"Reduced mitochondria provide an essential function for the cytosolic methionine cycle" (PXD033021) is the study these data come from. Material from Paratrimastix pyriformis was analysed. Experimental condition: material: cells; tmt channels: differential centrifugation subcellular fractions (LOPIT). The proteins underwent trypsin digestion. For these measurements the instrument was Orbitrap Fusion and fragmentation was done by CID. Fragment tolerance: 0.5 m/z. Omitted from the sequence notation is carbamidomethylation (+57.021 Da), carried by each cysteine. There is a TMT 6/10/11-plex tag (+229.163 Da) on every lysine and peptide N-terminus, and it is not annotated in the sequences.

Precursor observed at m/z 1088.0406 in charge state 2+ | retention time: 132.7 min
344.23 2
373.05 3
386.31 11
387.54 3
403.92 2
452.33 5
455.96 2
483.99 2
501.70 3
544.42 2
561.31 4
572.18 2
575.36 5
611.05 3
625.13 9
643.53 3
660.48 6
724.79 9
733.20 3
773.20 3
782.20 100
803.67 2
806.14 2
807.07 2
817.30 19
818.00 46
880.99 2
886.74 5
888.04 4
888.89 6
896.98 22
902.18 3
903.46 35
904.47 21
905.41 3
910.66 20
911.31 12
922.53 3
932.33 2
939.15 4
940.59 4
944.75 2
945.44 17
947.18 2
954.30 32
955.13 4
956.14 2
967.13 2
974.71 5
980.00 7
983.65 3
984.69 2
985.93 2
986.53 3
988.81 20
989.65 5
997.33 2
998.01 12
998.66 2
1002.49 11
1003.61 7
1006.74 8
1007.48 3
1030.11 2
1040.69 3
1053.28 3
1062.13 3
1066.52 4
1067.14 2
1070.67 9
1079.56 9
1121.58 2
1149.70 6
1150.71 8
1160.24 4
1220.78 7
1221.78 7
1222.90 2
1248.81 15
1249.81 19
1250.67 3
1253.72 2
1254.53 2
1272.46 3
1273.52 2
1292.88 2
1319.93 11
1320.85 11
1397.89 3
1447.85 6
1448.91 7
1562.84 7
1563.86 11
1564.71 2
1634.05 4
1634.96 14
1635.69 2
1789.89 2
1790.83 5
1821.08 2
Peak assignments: 1789.89 is y16 | 386.31 is b1 +R | 903.46 is b6 | 1002.49 is b7 +V | 1149.70 is b8 +F | 1248.81 is b9 +V | 625.13 is b9^2 | 1319.93 is b10 +A | 1447.85 is b11 +Q | 724.79 is b11^2 | 1562.84 is b12 +D | 782.20 is b12^2 | 1634.05 is b13 +A | 910.66 is b14^2 +W | 954.30 is b15^2 +S | 974.71 is a7 | 1220.78 is a9 | 904.47 is b6 M+1 | 1003.61 is b7 M+1 | 1320.85 is b10 M+1
Possible peptides:
1. RPGFTDVFVAQDAWSSY [secure, 99%]
PTMs: only the fixed ones
Formula: C98[13C]4H144N23[15N]O29
Explained intensity: 43%
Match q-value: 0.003
Protein: Phospholipase B-like (PAPYR_2975, A0ABQ8UNI6)
Termini: one end was not made by the enzyme
Residues the ladder does not order: P2-D6, S16-Y17